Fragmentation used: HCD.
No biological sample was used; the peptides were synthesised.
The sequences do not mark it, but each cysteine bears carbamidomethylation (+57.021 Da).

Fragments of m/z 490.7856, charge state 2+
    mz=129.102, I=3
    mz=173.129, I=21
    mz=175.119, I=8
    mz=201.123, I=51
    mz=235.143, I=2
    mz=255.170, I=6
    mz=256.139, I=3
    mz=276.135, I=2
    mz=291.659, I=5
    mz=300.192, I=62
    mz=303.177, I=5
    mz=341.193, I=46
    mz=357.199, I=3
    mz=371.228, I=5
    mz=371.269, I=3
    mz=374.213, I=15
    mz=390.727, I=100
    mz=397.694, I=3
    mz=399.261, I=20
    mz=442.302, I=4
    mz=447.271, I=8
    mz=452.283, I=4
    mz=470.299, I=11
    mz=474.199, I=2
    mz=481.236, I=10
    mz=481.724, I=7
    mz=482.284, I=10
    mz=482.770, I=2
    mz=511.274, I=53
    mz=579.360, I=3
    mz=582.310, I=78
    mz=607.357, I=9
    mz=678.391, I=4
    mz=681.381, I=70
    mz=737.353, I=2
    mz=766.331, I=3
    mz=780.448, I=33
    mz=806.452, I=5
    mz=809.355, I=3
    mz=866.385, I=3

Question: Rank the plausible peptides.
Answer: SLVVAHAQR
Confidence in the match: high

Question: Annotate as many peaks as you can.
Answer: y1 +R = 175.119; y2 +Q = 303.177; y3 +A = 374.213; y4 +H = 511.274; y4^2 = 256.139; y5 +A = 582.310; y5^2 = 291.659; y6 +V = 681.381; y6^2 = 341.193; y7 +V = 780.448; y7^2 = 390.727; y8^2 +L = 447.271; b2 +SL = 201.123; b3 +V = 300.192; b4 +V = 399.261; b5 +A = 470.299; b6 +H = 607.357; b7 +A = 678.391; b8 +Q = 806.452; b5-H2O = 452.283; a2 = 173.129; a5 = 442.302; a6 = 579.360

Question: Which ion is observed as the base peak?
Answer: Ion y7^2 is the peak at m/z 390.727: the last 7 residues (VVAHAQR), charge 2+.

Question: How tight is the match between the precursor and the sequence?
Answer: The computed m/z is 490.7854; the error is therefore +0.3 ppm.